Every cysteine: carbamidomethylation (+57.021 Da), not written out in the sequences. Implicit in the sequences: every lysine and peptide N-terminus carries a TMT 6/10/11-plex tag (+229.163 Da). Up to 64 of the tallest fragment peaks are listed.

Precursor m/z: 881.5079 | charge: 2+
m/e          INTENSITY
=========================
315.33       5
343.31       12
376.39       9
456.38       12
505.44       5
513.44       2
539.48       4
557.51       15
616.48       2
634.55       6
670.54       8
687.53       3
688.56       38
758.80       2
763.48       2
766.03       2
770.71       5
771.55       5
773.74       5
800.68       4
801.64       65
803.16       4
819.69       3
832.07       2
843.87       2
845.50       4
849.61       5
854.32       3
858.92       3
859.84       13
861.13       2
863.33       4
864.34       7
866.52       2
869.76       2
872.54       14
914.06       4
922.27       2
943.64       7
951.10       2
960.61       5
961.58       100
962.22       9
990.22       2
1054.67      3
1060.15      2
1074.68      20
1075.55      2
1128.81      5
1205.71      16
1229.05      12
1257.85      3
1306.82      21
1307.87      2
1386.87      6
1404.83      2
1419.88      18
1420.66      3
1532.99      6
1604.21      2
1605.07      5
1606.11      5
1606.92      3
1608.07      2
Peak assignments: a1 (315.33); b1 (343.31); y1 (376.39); b2 (456.38); y2 (505.44); b3-H2O (539.48); b3 (557.51); y3-H2O (616.48); y3 (634.55); b4-H2O (670.54); b4 (688.56); y4 (763.48); b5 (801.64); parent-H2O++ (872.54); y6-H2O (943.64); y6 (961.58); y7 (1074.68); y7 13C (1075.55); b8 (1128.81); y8 (1205.71); b9 (1257.85); y9 (1306.82); y9 13C (1307.87); b10 (1386.87); y10 (1419.88)
Sequences that fit:
1. ILTMIPTEEEK - high, 99%
Elemental formula: C73[13C]8H138N14[15N]2O24S; Monoisotopic mass: 1761.0000 Da; Precursor error: +0.7 ppm; Matched intensity: 72%; Bonds covered: 9 of 10; Order taken from the database: P6-T7

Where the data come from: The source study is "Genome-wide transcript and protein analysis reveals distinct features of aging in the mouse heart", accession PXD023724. Sample: Mus musculus. Conditions of this sample: strain: Diversity Outbred; material: heart; mixed in run: 10 mice of ages 6, 12 and 18 months, both sexes. Enzyme: trypsin. Fragmentation by CID; spectra measured on Orbitrap Fusion. MS2 resolution: low (0.5 m/z tolerance).